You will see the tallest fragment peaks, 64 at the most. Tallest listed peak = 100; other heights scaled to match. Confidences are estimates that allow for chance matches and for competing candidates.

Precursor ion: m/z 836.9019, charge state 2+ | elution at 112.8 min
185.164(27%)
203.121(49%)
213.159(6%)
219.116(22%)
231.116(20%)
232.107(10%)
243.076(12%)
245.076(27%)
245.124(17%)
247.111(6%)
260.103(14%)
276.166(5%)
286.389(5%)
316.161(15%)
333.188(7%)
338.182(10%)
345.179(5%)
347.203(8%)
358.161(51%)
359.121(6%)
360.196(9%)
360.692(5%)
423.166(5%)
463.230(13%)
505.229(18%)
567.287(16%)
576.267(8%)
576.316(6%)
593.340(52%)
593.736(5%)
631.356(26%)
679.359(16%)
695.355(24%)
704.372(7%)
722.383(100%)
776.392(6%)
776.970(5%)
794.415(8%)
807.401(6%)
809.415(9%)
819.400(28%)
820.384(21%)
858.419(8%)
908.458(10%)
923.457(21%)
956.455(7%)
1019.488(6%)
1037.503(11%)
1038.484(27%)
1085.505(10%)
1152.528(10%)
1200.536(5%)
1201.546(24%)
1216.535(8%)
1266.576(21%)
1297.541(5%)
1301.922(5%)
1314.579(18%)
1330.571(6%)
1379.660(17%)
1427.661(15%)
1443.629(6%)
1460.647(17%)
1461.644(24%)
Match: M[Oxidation]VLPDTLGTGGDSHTR - strong, 90%
Modified residues: oxidation on M1; Molecular formula: C68H113N21O26S; Monoisotopic mass: 1671.7886 Da; Precursor mass error: +0.4 ppm; Matched intensity: 5%; Bonds covered: 4 of 15; Protein match: Aconitate hydratase B (acn, Q8KEY9); Protein positions: 477-492; Precursor neutral mass: 1671.789 Da; Stretches of unproven order: M1-V2, D5-H14, T15-R16
Peak annotations: 276.166 y2; 1216.535 y12; 247.111 b2; 360.196 b3; 219.116 a2

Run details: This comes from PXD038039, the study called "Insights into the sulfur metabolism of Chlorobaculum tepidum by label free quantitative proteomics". The origin of the sample is Chlorobaculum tepidum TLS. The peptides result from digestion with trypsin. Fragmentation = HCD.